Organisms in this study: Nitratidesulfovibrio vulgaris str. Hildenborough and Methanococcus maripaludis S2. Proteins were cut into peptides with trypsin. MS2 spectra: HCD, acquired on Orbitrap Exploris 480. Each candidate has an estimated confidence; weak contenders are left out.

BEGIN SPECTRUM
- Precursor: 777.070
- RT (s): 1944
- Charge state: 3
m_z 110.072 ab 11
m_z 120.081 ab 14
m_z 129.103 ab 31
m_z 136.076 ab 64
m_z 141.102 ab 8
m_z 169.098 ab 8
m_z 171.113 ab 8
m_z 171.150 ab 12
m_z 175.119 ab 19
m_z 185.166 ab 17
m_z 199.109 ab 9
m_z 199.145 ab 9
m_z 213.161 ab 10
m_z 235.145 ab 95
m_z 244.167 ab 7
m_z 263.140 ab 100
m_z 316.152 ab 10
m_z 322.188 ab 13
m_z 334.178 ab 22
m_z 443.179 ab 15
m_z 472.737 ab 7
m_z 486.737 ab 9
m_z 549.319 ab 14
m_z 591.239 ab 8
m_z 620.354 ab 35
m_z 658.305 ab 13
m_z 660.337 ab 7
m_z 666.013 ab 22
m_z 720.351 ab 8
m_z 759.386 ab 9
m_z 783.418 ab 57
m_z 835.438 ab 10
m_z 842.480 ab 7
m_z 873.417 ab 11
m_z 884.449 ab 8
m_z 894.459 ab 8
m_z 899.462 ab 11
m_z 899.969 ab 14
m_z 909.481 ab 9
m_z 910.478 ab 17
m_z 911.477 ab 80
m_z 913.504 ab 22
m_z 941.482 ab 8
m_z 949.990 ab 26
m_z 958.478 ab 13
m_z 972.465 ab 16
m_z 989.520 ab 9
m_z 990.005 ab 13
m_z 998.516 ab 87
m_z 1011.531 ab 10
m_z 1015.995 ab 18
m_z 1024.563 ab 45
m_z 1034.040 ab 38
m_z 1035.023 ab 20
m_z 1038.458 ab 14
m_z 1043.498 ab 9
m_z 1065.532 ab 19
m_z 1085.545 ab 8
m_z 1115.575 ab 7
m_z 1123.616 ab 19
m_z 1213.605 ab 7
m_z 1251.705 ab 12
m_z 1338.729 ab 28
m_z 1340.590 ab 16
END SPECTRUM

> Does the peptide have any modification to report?
The answer is no.

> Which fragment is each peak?
263.140 b(2)
235.145 a(2)
998.516 y(17)(2+)
911.477 y(7)
136.076 imm(Y)
783.418 y(6)
1024.563 y(8)
1034.040 y(18)(2+)
620.354 y(5)
1338.729 y(11)
949.990 y(16)(2+)
334.178 b(3)
666.013 y(17)(3+)
175.119 y(1)
185.166 int(VI-CO)
443.179 int(PTED)
120.081 imm(F)
899.969 y(15)(2+) isotope
549.319 y(4)
990.005 y(17)-NH3(2+)
322.188 y(2)
658.305 int(PTEDSK)
899.462 y(15)(2+)
213.161 int(VI)
989.520 y(17)-H2O(2+)
199.109 int(PT)
894.459 y(7)-NH3
169.098 int(AP)
171.113 int(PT-CO)
141.102 int(AP-CO)
941.482 y(16)-NH3(2+)
1115.575 y(19)(2+)

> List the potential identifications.
VYAPTEDSKSQVIQYANIFR
How sure: secure, 99%
Runners-up: nothing close